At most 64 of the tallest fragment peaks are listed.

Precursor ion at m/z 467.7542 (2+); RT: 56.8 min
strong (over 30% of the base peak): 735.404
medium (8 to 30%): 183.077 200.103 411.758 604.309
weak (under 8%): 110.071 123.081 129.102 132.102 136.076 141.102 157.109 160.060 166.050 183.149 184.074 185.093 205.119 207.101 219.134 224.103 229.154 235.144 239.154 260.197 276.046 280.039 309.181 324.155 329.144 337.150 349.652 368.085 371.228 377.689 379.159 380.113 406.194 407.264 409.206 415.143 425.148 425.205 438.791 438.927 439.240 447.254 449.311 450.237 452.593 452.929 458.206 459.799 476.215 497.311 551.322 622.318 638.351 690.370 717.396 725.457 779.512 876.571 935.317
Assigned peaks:
132.102 → y1
260.197 → y2
407.264 → y3
551.322 → y5
638.351 → y6
735.404 → y7
200.103 → b2
717.396 → y7-H2O
183.077 → b2-NH3
185.093 → int(PS)
329.144 → int(PSGS)
379.159 → int(SGSF)
476.215 → int(PSGSF)
604.309 → int(PSGSFK)
Interpretation: AQPSGSFKI 99%
PTMs: none
Calculated monoisotopic mass: 933.4920 Da
Mass error: +2.0 ppm
Bonds covered: 6 of 8
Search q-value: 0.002
Source protein: L-serine dehydratase/L-threonine deaminase (SDS, P20132)
Residues: 34-42
Protein's organism: Homo sapiens
Residues the ladder does not order: A1-Q2, G5-S6

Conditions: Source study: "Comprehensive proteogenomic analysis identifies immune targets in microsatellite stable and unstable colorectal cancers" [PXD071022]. Source species: Homo sapiens. The sample: material: primary tumor tissue (colon); clinical group: mucinous adenocarcinoma; extract: HLA class I peptides (W6/32 immunoprecipitation). No protease digestion was performed before the peptides were measured. Mass spectrometer used: Orbitrap Ascend.